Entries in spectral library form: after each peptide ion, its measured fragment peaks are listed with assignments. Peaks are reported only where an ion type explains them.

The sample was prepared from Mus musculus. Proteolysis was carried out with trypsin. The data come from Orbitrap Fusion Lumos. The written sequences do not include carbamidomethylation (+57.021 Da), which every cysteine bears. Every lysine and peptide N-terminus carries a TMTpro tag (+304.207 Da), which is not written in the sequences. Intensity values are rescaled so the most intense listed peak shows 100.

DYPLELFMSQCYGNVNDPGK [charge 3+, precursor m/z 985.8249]
101.0711=3 immonium Q
102.0553=5 immonium E
104.0530=3 immonium M
120.0812=23 immonium F
136.0761=8 immonium Y
172.0722=3 int GN
186.1239=3 int NV-CO
214.1199=2 int NV
216.0986=5 int SQ
261.1606=2 int LF
271.1412=2 int GNV
289.0962=2 int QC
296.1071=7 int CY-CO
303.2029=4 y3++
305.2162=5 cleaved tag
324.1015=3 int CY
335.1366=3 int YGN
340.1880=6 int PLE
381.1242=4 int CYG
420.2432=21 b1
451.3227=13 y1
453.2714=2 int PLEL
495.1686=3 int CYGN
508.3426=12 y2
555.3135=6 a2
583.3071=42 b2
587.3864=2 y3-H2O
605.3964=100 y3
680.3618=5 b3
720.4235=12 y4
765.4488=5 a4
793.4446=24 b4
817.4474=3 y5-NH3
834.4667=16 y5
894.4952=6 a5
922.4873=69 b5
933.5418=4 y6
1007.5799=4 a6
1035.5721=38 b6
1104.5985=4 y8
1154.6503=4 a7
1182.6404=18 b7
1313.6771=5 b8
1382.7073=2 b9-H2O
Probability: 99%